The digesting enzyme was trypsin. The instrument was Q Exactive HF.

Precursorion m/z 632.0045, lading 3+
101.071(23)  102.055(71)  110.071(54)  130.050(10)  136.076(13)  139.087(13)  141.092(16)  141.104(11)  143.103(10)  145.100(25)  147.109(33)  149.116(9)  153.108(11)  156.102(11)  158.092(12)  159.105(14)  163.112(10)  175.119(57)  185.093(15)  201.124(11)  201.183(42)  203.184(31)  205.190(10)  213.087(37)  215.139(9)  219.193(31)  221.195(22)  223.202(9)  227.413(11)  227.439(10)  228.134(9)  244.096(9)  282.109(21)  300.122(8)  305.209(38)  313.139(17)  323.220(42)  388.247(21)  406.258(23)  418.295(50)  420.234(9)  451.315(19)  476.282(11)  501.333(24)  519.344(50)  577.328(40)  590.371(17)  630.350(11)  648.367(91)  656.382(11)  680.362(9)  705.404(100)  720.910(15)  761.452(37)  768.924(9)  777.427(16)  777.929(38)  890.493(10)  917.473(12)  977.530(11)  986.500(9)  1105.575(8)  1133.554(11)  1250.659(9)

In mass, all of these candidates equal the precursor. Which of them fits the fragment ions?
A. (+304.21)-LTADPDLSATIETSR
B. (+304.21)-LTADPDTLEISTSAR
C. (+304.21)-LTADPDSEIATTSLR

Select C ((+304.21)-LTADPDSEIATTSLR).

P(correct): 99%
Peaks accounted for: 102.055 = immonium E | 158.092 = y(1)-NH3 | 175.119 = y(1) | 418.295 = b(1) | 476.282 = y(4) | 501.333 = b(2)-H2O | 519.344 = b(2) | 577.328 = y(5) | 590.371 = b(3) | 630.350 = y(6)-H2O | 648.367 = y(6) | 705.404 = b(4) | 761.452 = y(7) | 890.493 = y(8) | 917.473 = b(6) | 977.530 = y(9) | 986.500 = b(7)-H2O | 1133.554 = b(8)